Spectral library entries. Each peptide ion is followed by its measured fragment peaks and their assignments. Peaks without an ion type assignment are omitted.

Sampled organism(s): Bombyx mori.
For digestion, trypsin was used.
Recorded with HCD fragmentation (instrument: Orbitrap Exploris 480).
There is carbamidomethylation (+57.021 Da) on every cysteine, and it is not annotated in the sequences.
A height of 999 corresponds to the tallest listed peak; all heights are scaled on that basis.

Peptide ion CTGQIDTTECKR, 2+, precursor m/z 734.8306
175.119	196	y1
186.087	115	internal GQ
234.091	403	a2
244.076	71	b2-H2O
262.086	409	b2
287.135	78	internal TGQ
289.134	24	internal CK
301.097	121	b3-H2O
303.216	44	y2
319.107	167	b3
419.171	69	a4
429.160	55	b4-H2O
430.140	72	b4-NH3
447.166	341	b4
455.212	33	y7^2
463.245	125	y3
511.752	65	y8^2
560.253	70	b5
566.778	26	y9-H2O^2
567.274	54	y9-NH3^2
592.290	94	y4
595.783	29	y10-NH3^2
604.289	101	y10^2
654.816	78	y11^2
693.336	195	y5
725.825	63	precursor-H2O^2
726.321	127	precursor-NH3^2
794.385	447	y6
891.405	40	y7-H2O
909.411	999	y7
1022.495	686	y8
1133.539	38	y9-NH3
1150.559	141	y9
1189.560	26	y10-H2O
1190.555	151	y10-NH3
1207.575	555	y10
1308.638	41	y11
Confidence: 0.99

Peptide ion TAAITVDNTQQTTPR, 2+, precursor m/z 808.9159
157.134	161	internal AI-CO
173.092	495	b2
173.129	67	internal TV-CO
175.119	162	y1
185.093	34	internal TT-H2O
185.129	83	internal AI
199.108	89	internal TP
201.124	42	internal TV
203.103	34	internal TT
215.139	55	internal IT
226.119	33	b3-H2O
244.130	942	b3
268.166	73	internal AIT-H2O
272.172	223	y2
286.178	70	internal AIT
316.152	31	internal TVD
329.221	131	a4
357.214	105	b4
373.220	98	y3
440.252	89	b5-H2O
458.261	58	b5
474.270	88	y4
539.320	35	b6-H2O
602.326	94	y5
730.385	106	y6
831.433	118	y7
928.454	38	y8-NH3
945.477	291	y8
1042.499	37	y9-H2O
1043.481	96	y9-NH3
1060.505	708	y9
1142.551	52	y10-NH3
1159.573	424	y10
1242.617	53	y11-H2O
1243.598	104	y11-NH3
1260.621	999	y11
1373.705	117	y12
1444.739	53	y13
Confidence: 0.99